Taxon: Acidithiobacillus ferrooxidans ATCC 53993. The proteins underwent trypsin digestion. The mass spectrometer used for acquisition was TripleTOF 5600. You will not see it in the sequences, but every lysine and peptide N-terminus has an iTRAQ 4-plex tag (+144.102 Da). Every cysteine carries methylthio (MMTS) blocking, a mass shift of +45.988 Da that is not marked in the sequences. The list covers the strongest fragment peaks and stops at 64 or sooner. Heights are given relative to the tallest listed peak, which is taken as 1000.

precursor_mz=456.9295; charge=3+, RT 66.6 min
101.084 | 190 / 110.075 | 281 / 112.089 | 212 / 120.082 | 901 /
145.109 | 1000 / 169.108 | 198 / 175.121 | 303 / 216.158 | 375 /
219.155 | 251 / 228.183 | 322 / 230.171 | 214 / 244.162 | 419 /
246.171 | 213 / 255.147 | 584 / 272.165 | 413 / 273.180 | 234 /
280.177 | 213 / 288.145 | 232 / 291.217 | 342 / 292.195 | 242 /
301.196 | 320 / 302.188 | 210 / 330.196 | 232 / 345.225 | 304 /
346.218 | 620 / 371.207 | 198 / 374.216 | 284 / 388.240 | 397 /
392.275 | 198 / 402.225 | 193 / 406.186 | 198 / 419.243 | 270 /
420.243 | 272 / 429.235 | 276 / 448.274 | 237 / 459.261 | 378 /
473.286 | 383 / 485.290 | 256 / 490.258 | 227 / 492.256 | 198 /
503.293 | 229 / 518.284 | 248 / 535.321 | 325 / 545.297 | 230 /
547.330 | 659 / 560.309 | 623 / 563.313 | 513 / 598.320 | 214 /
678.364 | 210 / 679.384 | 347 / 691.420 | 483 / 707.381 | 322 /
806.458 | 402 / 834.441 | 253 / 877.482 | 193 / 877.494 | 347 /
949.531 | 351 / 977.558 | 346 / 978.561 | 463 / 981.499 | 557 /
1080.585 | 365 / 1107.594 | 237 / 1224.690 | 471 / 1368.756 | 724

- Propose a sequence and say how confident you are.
  VFTADKFPR
Assignment confidence: 99%
Runners-up: n/a

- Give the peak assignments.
  intact tag: 145.109
imm(F): 120.082
y4²⁺: 346.218
y2-NH3: 255.147
y8²⁺: 563.313
y7: 978.561
y5: 806.458
b7-NH3: 1080.585
y6: 877.494
y1: 175.121
y3: 419.243
y8-H2O: 1107.594
imm(R-NH3): 112.089
b5: 678.364

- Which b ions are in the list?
  b5.